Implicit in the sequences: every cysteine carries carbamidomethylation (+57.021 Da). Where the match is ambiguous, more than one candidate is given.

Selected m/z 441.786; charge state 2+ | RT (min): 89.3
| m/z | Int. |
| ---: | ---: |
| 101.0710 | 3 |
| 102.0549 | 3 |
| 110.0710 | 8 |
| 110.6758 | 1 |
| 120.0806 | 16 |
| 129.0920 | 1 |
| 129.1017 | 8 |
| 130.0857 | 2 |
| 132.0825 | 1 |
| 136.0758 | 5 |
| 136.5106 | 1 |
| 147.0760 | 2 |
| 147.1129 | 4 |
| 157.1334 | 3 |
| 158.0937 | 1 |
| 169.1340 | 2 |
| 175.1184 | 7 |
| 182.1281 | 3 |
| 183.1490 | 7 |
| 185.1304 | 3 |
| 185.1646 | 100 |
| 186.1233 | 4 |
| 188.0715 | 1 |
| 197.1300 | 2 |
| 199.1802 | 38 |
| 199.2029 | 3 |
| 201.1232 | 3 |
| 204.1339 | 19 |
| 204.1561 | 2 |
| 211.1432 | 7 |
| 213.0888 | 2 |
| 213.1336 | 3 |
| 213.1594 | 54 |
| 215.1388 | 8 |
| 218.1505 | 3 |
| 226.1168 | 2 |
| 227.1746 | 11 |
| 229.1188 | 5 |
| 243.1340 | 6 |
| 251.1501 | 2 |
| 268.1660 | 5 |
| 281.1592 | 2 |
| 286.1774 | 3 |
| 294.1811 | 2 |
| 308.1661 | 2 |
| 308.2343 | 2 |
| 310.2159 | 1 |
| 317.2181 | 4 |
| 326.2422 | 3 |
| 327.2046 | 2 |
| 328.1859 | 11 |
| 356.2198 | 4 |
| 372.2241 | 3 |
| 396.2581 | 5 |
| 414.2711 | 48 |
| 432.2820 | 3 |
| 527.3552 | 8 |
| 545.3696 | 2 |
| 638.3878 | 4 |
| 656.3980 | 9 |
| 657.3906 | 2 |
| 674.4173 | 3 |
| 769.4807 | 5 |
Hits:
  LLEIPLGK, 0.99
Chemical formula: C42H75N9O11
Protein: Bifunctional purine biosynthesis protein PurH (purH, Q1LRB3)
Residues: 360-367
Taxon: Cupriavidus metallidurans
Labelled peaks:
  102.0549 Imm-E
  129.1017 y1-H2O
  130.0857 y1-NH3
  147.1129 y1
  186.1233 y2-H2O
  199.1802 a2
  204.1339 y2
  227.1746 b2
  268.1660 PLG internal
  317.2181 y3
  356.2198 b3
  396.2581 y4-H2O
  414.2711 y4
  527.3552 y5
  638.3878 y6-H2O
  656.3980 y6
  769.4807 y7

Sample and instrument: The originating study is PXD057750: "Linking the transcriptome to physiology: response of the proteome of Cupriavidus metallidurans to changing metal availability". Source organism: Cupriavidus metallidurans CH34. Sample conditions: medium: Tris-buffered mineral salt medium with sodium gluconate. Proteolysis: trypsin. Mass spectrometer: Orbitrap Exploris 480. Fragmentation method: HCD.